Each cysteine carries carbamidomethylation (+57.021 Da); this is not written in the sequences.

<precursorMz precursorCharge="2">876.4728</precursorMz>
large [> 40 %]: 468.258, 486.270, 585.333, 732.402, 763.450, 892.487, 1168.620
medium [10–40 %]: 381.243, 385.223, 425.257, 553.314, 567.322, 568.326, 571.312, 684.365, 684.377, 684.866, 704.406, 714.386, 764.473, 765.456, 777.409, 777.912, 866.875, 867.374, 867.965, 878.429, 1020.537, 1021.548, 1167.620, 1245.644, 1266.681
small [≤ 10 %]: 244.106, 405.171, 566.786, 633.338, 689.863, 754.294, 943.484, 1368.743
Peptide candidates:
  VVWTVFQEPIQLHR (secure)
Formula: C83H126N22O20; Error: -11.9 ppm; Share of listed intensity explained: 64%; Measured neutral mass: 1750.931 Da; Residues whose order the peaks leave open: P9-I10, L12-R14
Fragment matches:
b3 385.223
internal-FQE 405.171
y3 425.257
b4-H2O 468.258
b4 486.270
y4 553.314
b5-H2O 567.322
b5 585.333
y11(2+) 684.377
a6 704.406
b6-H2O 714.386
b6 732.402
y6 763.450
y12(2+) 777.409
y12(2+)+i 777.912
p-NH3(2+) 867.965
y7 892.487
y8 1020.537
y9 1167.620
y10 1266.681

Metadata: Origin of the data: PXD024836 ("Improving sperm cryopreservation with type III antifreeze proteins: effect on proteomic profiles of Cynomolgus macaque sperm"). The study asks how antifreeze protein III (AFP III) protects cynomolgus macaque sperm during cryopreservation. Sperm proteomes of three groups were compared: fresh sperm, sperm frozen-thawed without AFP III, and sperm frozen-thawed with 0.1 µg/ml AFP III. The protease here was trypsin. Note that the instrument was timsTOF Pro.